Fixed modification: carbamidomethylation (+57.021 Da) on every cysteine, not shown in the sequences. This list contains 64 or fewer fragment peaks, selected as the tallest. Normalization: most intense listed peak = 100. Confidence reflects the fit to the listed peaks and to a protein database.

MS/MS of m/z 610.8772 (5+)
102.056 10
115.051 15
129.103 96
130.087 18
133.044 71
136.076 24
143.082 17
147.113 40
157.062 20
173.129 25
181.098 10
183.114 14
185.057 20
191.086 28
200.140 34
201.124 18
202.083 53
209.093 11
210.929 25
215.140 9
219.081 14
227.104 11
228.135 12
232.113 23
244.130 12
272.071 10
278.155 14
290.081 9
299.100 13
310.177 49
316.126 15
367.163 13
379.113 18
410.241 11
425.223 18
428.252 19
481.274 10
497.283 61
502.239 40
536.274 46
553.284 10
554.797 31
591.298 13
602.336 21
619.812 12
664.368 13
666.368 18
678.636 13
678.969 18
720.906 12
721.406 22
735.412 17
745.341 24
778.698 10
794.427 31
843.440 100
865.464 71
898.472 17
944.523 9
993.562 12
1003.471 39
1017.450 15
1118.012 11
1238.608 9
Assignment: SNNLECVTVCHMHTEGPGEYAKPEYK (fairly high)
Modifications: only the fixed ones
Chemical formula: C129H196N36O44S3
Error: +4.2 ppm
Bonds covered: 12 of 25
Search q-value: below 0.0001
From protein: GM14349p (anon-WO0153538.36, Q9VAC1)
Measured neutral mass: 3049.350 Da
Ions assigned: [(147.113, "y1+"), (310.177, "y2+"), (536.274, "y4+"), (664.368, "y5+"), (735.412, "y6+"), (898.472, "y7+"), (591.298, "y10++"), (1238.608, "y11+"), (619.812, "y11++"), (678.636, "y17+++"), (745.341, "y19+++"), (202.083, "b2+"), (316.126, "b3+"), (129.103, "y1-H2O+"), (130.087, "y1-NH3+"), (185.057, "b2-NH3+"), (299.100, "b3-NH3+"), (1017.450, "p+++"), (502.239, "internal-LECV"), (102.056, "Imm-E"), (133.044, "Imm-C(cam)"), (136.076, "Imm-Y"), (678.969, "y17+++ 13C")]
Probably mixed in: LDKAQLQFMK, charge 2, m/z 611.34; its peaks: y2+ 278.155, y3+ 425.223, b4+ 428.252, y4+ 553.284, y5+ 666.368, y6+ 794.427, y7+ 865.464, b8+ 944.523, y8+ 993.562

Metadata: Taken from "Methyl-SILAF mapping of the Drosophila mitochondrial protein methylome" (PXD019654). The analysed material came from Drosophila melanogaster. The proteins underwent trypsin digestion. Fragmentation | HCD.